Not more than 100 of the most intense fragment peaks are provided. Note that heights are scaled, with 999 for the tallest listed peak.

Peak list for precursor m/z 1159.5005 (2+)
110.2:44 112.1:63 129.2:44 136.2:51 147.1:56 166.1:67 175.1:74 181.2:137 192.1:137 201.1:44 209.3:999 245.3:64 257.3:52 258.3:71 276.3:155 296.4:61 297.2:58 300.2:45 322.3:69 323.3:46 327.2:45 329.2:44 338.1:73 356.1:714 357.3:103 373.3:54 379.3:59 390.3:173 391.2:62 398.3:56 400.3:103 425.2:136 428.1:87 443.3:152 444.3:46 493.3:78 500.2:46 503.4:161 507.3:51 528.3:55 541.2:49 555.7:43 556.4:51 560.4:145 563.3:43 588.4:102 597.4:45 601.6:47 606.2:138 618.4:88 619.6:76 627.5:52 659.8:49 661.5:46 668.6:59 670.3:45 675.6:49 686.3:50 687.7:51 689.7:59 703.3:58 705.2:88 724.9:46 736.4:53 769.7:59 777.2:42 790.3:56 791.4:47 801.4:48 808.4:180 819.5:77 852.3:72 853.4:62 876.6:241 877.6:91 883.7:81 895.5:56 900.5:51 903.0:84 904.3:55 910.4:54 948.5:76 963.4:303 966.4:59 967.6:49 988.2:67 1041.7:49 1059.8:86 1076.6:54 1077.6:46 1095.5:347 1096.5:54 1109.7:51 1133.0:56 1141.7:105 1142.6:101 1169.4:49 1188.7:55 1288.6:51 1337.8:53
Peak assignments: imm H at 110.2 | y1-H2O at 129.2 | imm Y at 136.2 | y1 at 147.1 | a2 at 181.2 | b2-NH3 at 192.1 | b2 at 209.3 | y2-H2O at 258.3 | y2 at 276.3 | b3-H2O at 338.1 | b3 at 356.1 | b3 iso1 at 357.3 | y3-NH3 at 373.3 | y3 at 390.3 | y3 iso1 at 391.2 | b4-H2O at 425.2 | b4 at 443.3 | b4 iso1 at 444.3 | y4 at 503.4 | b5-H2O at 588.4 | b5 at 606.2 | y5 at 618.4 | y6 at 705.2 | b7-H2O at 790.3 | y7-H2O at 801.4 | b7 at 808.4 | y7 at 819.5 | y8 at 876.6 | y8 iso1 at 877.6 | b8 at 895.5 | b9-H2O at 948.5 | y9 at 963.4 | b9 at 966.4 | y10 at 1076.6 | b10 at 1095.5 | b10 iso1 at 1096.5
ID: AHFSYSDSAEM(ox)LSGNSDLNEK
P(correct): 99%
Mods: oxidation on M11
Molecular formula: C96H144N26O39S
Monoisotopic mass: 2316.9805 Da
Error: +2.6 ppm
Explained intensity: 59%
Cleavages seen: 18 of 20
Precursor neutral mass: 2316.986 Da
Residues the ladder does not order: A1-H2, S6-D7

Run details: The sample under study is from Salmonella phage SPN3US. Conditions of this sample: material: cells; medium: M9CA medium with glucose. enzyme=trypsin. The spectra were recorded on Orbitrap Fusion Lumos. MS2 resolution: low (0.5 m/z tolerance).